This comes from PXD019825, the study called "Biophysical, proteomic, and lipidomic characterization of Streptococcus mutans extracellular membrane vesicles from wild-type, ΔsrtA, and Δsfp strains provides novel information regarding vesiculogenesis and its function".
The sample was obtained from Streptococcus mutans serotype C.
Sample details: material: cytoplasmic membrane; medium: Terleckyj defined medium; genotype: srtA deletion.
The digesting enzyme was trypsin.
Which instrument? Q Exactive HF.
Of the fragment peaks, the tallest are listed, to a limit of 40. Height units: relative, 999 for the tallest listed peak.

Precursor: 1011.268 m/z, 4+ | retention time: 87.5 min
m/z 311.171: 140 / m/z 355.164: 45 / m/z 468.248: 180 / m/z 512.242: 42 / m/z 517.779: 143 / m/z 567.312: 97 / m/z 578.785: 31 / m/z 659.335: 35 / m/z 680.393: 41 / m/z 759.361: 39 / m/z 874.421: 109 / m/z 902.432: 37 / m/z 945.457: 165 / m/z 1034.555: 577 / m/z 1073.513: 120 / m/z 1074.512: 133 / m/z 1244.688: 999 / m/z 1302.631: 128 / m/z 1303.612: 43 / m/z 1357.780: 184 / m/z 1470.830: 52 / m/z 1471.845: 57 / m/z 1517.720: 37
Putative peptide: KATEQTSQAQTQSQSQAEQSNPNVILPIPQELVGTYK, 0.90
PTMs: none | Molecular formula: C172H281N49O63 | Calculated monoisotopic mass: 4041.0291 Da | Intensity explained: 98% | Bonds covered: 15 of 36 | Source protein: Uncharacterized protein (SMU_503c, Q8DVI5) | Taxon: Streptococcus mutans | Measured neutral mass: 4041.043 Da
Peak assignments:
- int PNV, 311.171
- int PQE, 355.164
- y4+, 468.248
- y9++, 517.779
- y5+, 567.312
- b11-H2O++, 578.785
- b6+, 659.335
- y6+, 680.393
- b14++, 759.361
- b8+, 874.421
- b17++, 902.432
- b9+, 945.457
- y9+, 1034.555
- b10+, 1073.513
- b20++, 1074.512
- y11+, 1244.688
- b12+, 1302.631
- y12+, 1357.780
- y13+, 1470.830
- y13+ isotope, 1471.845
- b14+, 1517.720